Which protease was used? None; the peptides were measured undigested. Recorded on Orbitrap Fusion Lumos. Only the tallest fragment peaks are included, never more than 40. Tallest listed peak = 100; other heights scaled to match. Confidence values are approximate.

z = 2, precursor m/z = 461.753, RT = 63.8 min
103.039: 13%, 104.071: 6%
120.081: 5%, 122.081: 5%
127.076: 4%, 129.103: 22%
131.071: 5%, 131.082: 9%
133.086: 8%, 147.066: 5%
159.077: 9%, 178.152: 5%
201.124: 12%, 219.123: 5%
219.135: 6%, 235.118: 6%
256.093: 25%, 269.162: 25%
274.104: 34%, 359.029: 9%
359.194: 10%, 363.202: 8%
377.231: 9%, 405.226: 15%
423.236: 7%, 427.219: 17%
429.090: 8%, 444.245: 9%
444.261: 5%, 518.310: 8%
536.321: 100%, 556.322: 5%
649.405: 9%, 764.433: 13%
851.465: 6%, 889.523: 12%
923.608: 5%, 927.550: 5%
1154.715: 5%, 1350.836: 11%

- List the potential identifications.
  ASDIPGLHL (confidence 98%)

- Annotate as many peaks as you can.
  y2 = 269.162 | y5 = 536.321 | y6 = 649.405 | y7 = 764.433 | y8 = 851.465 | b2 = 159.077 | b3 = 274.104 | b3-H2O = 256.093 | a2 = 131.082 | internal PGLH = 405.226

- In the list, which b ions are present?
  b2 and b3.